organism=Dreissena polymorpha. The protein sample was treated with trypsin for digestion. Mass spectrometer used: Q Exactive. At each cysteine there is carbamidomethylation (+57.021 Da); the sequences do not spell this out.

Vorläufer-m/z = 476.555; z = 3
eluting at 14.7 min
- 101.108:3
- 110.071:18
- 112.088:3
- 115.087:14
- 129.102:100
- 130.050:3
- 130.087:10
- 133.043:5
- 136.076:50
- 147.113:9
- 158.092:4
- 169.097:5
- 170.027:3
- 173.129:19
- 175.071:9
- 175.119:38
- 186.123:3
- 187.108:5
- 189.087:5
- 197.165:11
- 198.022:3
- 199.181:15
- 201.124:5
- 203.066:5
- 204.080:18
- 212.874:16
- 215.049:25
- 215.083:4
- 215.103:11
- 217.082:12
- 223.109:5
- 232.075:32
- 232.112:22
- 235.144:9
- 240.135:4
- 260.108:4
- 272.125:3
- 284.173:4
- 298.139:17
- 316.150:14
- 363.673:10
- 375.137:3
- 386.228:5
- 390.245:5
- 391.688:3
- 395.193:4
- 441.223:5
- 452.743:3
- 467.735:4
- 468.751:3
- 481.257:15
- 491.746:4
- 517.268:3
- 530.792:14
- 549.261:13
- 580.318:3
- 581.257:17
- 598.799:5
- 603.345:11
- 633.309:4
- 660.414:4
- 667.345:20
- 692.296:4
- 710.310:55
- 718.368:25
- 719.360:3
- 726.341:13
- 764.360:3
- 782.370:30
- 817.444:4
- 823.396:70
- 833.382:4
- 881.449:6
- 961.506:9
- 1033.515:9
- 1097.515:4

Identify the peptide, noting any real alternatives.
ACVDTVDSGKM(ox)TK [99%]

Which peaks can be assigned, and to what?
101.108 (immonium K) | 129.102 (y_1-H2O+) | 130.087 (y_1-NH3+) | 133.043 (immonium C(cam)) | 147.113 (y_1+) | 204.080 (a_2+) | 232.075 (b_2+) | 391.688 (y_7++) | 395.193 (y_3+) | 441.223 (y_8++) | 491.746 (y_9++) | 549.261 (y_10++) | 580.318 (y_5+) | 598.799 (y_11++) | 603.345 (y_6-CH4SO+) | 667.345 (y_6+) | 718.368 (y_7-CH4SO+) | 764.360 (y_7-H2O+) | 782.370 (y_7+) | 817.444 (y_8-CH4SO+) | 881.449 (y_8+) | 1033.515 (y_10-CH4SO+) | 1097.515 (y_10+)

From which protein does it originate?
Isocitrate dehydrogenase [NADP] (DPMN_020982, A0A9D4NM55), residues 399 to 411.

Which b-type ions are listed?
b2.

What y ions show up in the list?
y1, y3, y5, y6, y7, y8, y9, y10 and y11.